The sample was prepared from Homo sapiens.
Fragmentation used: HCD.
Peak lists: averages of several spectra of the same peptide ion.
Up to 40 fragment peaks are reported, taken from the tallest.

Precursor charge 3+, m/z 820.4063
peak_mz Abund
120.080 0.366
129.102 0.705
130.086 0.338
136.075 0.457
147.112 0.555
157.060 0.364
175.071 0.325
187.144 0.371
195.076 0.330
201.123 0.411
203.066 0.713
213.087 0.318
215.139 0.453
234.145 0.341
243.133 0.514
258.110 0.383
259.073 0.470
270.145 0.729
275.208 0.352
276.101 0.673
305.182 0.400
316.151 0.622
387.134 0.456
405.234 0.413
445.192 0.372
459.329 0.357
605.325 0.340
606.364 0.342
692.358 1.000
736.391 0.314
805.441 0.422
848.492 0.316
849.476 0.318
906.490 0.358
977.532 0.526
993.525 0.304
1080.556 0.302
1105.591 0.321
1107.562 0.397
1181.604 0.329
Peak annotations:
147.112 y1
275.208 y2
459.329 y4
606.364 y5
848.492 y7
977.532 y8
1105.591 y9
129.102 y1-H2O
130.086 y1-NH3
316.151 int SDL
445.192 int SDLE
136.075 Y immonium
Putative peptide: KSDLEM(+15.99)QYETLQEELM(+15.99)ALKK 90%
Chemical formula: C105H175N25O38S2 | Calculated mass: 2458.1971 Da | Matched intensity: 30% | From protein: Keratin, type I cytoskeletal 9 (KRT9, P35527) | Location: 271-290 | Species: Homo sapiens